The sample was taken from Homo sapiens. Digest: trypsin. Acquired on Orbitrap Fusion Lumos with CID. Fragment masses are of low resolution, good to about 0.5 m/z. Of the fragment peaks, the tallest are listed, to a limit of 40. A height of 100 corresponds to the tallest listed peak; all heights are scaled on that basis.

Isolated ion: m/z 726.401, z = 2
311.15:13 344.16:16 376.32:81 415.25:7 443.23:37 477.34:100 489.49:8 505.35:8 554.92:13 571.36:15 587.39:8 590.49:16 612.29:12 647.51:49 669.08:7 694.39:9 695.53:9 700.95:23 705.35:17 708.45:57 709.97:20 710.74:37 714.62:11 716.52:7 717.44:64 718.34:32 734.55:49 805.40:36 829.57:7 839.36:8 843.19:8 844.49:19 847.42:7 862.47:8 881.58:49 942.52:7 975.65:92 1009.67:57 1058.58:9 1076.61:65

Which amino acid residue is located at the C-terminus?
Lysine, i.e. K.

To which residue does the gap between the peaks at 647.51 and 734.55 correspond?
A gap of 87.04 fits serine (S), residue mass 87.03.

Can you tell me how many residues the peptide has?
Length: 9 residues.

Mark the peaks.
376.32 is y_1+, 590.49 is b_3+, 647.51 is y_4+, 716.52 is y_5-H2O+, 717.44 is precursor-H2O++, 734.55 is y_5+, 805.40 is b_5+, 844.49 is y_6-H2O+, 862.47 is y_6+, 1058.58 is b_8-H2O+, 1076.61 is b_8+

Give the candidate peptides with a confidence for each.
(tmt)-DMNQSSLAK(tmt)
Conf.: 0.95

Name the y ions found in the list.
y1, y4, y5 and y6.

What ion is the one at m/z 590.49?
The peak at m/z 590.49 is b_3+: the first 3 residues (DMN), charge 1+.

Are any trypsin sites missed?
None present.

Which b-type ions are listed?
b3, b5 and b8.